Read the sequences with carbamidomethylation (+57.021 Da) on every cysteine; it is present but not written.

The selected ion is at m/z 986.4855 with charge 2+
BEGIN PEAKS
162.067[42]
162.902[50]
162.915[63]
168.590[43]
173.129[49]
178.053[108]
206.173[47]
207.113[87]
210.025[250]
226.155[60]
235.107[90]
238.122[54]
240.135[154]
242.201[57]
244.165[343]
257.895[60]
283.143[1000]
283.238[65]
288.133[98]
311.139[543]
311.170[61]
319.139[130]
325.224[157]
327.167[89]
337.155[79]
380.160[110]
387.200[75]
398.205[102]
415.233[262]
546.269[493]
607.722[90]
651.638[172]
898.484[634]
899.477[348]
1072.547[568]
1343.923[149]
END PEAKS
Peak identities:
244.165 → y2 +PK
415.233 → y4 +GN
546.269 → y5 +M
898.484 → y9
1072.547 → y11 +SS
311.139 → b2 +YF
226.155 → y2-H2O
398.205 → y4-NH3
283.143 → a2
207.113 → internal SF-CO
235.107 → internal SF
240.135 → internal PAA
319.139 → internal FGN
327.167 → internal SPAA
Best match: YFASFGNLSSPAAIMGNPK - strong
Mods: none | Calculated monoisotopic mass: 1970.9560 Da | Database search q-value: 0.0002 | Observed mass: 1970.956 Da

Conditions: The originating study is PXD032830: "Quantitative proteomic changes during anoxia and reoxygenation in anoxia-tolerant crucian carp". Cleaved with trypsin. The mass spectrometer used for acquisition was Q Exactive.